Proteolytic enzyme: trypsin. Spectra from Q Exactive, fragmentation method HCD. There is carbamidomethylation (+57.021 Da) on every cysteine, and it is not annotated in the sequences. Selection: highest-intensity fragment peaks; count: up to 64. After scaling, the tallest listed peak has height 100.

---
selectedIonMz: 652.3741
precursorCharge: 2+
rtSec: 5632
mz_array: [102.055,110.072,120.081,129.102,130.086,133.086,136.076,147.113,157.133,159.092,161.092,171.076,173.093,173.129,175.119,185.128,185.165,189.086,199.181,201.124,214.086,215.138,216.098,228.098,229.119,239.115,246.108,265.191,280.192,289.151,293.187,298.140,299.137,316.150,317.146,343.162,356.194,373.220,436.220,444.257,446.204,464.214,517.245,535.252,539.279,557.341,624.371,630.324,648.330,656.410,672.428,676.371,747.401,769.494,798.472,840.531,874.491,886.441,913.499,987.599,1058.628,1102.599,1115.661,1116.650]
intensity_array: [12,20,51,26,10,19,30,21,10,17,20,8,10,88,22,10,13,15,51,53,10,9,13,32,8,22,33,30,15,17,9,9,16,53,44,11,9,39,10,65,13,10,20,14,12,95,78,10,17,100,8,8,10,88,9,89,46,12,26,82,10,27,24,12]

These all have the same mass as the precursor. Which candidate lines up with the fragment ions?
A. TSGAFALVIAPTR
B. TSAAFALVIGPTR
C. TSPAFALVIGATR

A, which is TSGAFALVIAPTR.

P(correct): 0.99
Fragment ions:
175.119,y1
373.220,y3
444.257,y4
557.341,y5
656.410,y6
769.494,y7
840.531,y8
987.599,y9
1058.628,y10
1115.661,y11
189.086,b2
246.108,b3
317.146,b4
464.214,b5
535.252,b6
648.330,b7
747.401,b8
356.194,y3-NH3
171.076,b2-H2O
228.098,b3-H2O
299.137,b4-H2O
446.204,b5-H2O
517.245,b6-H2O
630.324,b7-H2O
161.092,a2
289.151,a4
436.220,a5
157.133,internal-AL-CO
185.128,internal-AL
216.098,internal-SGA
120.081,immonium F